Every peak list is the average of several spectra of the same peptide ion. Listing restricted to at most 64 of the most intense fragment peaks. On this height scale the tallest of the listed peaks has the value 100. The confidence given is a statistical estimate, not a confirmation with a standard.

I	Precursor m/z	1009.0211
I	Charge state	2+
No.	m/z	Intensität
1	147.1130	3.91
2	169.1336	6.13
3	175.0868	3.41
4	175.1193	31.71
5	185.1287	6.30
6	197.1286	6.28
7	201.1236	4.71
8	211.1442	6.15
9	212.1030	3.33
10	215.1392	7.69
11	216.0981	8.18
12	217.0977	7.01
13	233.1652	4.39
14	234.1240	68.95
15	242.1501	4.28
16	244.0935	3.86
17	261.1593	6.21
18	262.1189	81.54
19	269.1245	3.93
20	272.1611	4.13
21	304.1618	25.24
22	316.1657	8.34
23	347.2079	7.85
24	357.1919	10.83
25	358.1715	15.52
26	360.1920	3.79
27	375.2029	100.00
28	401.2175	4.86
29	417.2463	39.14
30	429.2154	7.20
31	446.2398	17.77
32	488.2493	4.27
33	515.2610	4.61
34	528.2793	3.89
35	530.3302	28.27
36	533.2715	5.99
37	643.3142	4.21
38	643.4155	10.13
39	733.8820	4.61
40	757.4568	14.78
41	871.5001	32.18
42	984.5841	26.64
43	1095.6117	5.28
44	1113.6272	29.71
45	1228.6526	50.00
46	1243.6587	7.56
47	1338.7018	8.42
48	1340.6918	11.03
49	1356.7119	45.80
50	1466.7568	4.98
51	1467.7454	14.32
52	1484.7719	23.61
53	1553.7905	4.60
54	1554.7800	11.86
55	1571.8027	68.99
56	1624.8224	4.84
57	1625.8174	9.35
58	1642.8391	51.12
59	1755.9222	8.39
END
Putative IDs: {"NFLASQQDELNNLLLER": 0.99}
Modified residues: none
Formula: C87H141N25O30
Bonds covered: 15 of 16
Labelled peaks: 175.12 (y1), 304.16 (y2), 417.25 (y3), 530.33 (y4), 643.42 (y5), 757.46 (y6), 871.50 (y7), 984.58 (y8), 1113.63 (y9), 1228.65 (y10), 1356.71 (y11), 1484.77 (y12), 1571.80 (y13), 1642.84 (y14), 1755.92 (y15), 262.12 (b2), 375.20 (b3), 446.24 (b4), 533.27 (b5), 1095.61 (y9-H2O), 1338.70 (y11-H2O), 1466.76 (y12-H2O), 1467.75 (y12-NH3), 733.88 (y12-H2O++), 1553.79 (y13-H2O), 1554.78 (y13-NH3), 1624.82 (y14-H2O), 1625.82 (y14-NH3), 357.19 (b3-H2O), 429.22 (b4-NH3), 515.26 (b5-H2O), 643.31 (b6-H2O), 234.12 (a2), 347.21 (a3), 185.13 (internal LA), 216.10 (internal SQ), 233.17 (internal FL-CO), 244.09 (internal QD), 261.16 (internal FL), 272.16 (internal LAS)

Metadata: The sample was obtained from Escherichia coli. The fragmentation method was HCD.